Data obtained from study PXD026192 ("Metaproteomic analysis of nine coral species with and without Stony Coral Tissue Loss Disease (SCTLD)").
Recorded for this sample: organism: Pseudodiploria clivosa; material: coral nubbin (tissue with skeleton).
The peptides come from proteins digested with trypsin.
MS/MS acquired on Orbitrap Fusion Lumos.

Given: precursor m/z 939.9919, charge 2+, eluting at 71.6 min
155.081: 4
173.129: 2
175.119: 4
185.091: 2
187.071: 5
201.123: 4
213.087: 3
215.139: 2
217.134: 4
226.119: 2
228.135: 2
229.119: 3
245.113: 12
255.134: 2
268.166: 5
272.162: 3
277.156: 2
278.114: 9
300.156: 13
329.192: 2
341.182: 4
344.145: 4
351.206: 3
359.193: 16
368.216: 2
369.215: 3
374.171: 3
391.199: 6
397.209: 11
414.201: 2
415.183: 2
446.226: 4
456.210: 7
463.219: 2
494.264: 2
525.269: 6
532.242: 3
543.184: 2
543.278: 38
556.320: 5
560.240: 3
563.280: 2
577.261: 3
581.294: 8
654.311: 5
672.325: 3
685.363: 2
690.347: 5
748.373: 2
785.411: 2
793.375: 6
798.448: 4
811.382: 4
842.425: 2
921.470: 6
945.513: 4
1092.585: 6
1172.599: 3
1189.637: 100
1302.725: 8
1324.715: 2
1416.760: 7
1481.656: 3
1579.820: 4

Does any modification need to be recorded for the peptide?
Yes. The peptide carries the following: deamidation on N1.

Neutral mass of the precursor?
1877.969 Da, the result of (m/z minus 1.00728) times 2.

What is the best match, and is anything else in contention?
N[Deamidated]AIYNIPFFLENLGPR, confident

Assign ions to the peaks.
155.08 (internal GP) | 175.12 (y1) | 187.07 (b2) | 228.14 (internal NI) | 268.17 (internal LGP) | 272.16 (a3) | 277.16 (internal IY) | 278.11 (internal YN) | 300.16 (b3) | 329.19 (y3) | 391.20 (internal IYN) | 414.20 (internal ENLG) | 463.22 (b4) | 556.32 (y5) | 560.24 (b5-NH3) | 577.26 (b5) | 685.36 (y6) | 690.35 (b6) | 798.45 (y7) | 945.51 (y8) | 1092.59 (y9) | 1172.60 (y10-NH3) | 1189.64 (y10) | 1302.73 (y11) | 1416.76 (y12) | 1579.82 (y13)

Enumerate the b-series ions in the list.
b2, b3, b4, b5 and b6.

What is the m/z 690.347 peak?
The ion b6 gives the peak at m/z 690.347; it corresponds to the first 6 residues (NAIYNI), charge 1+.

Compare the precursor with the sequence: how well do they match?
By calculation the m/z is 939.9911, which means an error of +0.9 ppm.